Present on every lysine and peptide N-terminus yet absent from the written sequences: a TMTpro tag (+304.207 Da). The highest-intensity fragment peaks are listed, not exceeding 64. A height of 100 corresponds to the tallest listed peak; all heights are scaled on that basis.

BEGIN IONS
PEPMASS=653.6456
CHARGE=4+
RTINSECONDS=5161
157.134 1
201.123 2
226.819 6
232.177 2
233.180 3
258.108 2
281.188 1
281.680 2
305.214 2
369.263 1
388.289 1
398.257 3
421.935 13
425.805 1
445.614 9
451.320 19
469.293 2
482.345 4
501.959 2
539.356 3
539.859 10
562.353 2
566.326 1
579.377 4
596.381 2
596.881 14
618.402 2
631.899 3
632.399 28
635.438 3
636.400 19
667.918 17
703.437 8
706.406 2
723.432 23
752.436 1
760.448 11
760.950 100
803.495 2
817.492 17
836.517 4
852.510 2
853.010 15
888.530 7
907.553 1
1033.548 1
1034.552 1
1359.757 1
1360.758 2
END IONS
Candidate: KLLDNAAADLAAISGQK (firm, 99%)
Modified residues: only the fixed ones
Formula: C97[13C]21H202N24[15N]6O34
Calculated mass: 2610.5526 Da
Error: +0.3 ppm
Share of listed intensity explained: 80%
Measured neutral mass: 2610.553 Da
Order taken from the database: none
Fragment assignments: 201.123: internal-IS, 258.108: internal-AAD, 281.680: y2-NH3²⁺, 305.214: tag ion, 369.263: b1²⁺, 425.805: b2²⁺, 451.320: y1, 482.345: b3²⁺, 539.859: b4²⁺, 562.353: y2-NH3, 579.377: y2, 596.881: b5²⁺, 632.399: b6²⁺, 636.400: y3, 667.918: b7²⁺, 703.437: b8²⁺, 706.406: y4-NH3, 723.432: y4, 752.436: b9-NH3²⁺, 760.950: b9²⁺, 817.492: b10²⁺, 836.517: y5, 853.010: b11²⁺, 888.530: b12²⁺, 907.553: y6

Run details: Cleaved with trypsin. The instrument in this experiment was Orbitrap Fusion Lumos.